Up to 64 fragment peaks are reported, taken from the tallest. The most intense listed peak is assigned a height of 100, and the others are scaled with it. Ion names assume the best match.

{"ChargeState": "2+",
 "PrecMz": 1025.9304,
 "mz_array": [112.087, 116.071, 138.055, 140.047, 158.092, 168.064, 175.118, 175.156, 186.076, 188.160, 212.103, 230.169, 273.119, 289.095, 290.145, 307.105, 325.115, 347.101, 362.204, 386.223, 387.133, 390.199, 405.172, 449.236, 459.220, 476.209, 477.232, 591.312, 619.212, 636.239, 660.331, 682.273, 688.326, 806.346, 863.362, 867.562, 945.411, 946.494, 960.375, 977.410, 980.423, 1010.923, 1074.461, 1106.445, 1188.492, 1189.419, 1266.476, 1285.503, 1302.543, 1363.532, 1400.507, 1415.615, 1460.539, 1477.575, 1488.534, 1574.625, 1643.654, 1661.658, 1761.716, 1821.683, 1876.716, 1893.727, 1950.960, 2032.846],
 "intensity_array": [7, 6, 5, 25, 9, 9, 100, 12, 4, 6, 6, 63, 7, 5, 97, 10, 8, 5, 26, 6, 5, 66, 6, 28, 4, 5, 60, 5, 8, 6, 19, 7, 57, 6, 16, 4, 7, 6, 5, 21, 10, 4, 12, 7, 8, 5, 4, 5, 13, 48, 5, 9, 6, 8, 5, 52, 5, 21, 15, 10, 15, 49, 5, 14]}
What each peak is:
ion	m/z
y1	175.118
y2	290.145
y3	405.172
y4	476.209
y5	636.239
y7	806.346
y8	863.362
y9	977.410
y10	1106.445
y11	1266.476
y12	1363.532
y12^2	682.273
y13	1477.575
y14	1574.625
y15	1661.658
b1	390.199
b2	477.232
b4	688.326
b6	945.411
b7	1074.461
b8	1188.492
b10	1302.543
b11	1415.615
b14	1761.716
y1-NH3	158.092
y2-NH3	273.119
y5-NH3	619.212
y9-NH3	960.375
y13-NH3	1460.539
y15-H2O	1643.654
b2-H2O	459.220
b10-NH3	1285.503
a1	362.204
a2	449.236
a4	660.331
int(PN)	212.103
int(C[Carbamidomethyl]AD)	347.101
int(PC[Carbamidomethyl]E)	387.133
immonium R-NH3	112.087
tag ion	230.169
Best hit: [TMT6plex]-C[Carbamidomethyl]SPNPC[Carbamidomethyl]ENGGIC[Carbamidomethyl]ADDR
Certainty: 99%
Mods: a TMT 6/10/11-plex tag on the N-terminus, carbamidomethylation on C1, carbamidomethylation on C6 and carbamidomethylation on C12 | Theoretical neutral mass: 2049.8505 Da | Matched intensity: 79% | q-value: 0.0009 | Protein match: EGF-like domain-containing protein (NEMVEDRAFT_v1g87929, A7RNQ6) | Protein positions: 2-17 | Neutral mass: 2049.846 Da | Order not fixed by the main ion series: none

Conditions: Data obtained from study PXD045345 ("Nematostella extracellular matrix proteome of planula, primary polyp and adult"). Sample source (organism): Nematostella vectensis. Sample details: material: decellularized mesoglea (extracellular matrix). Peptides were produced with trypsin as the protease. Source instrument: Q Exactive.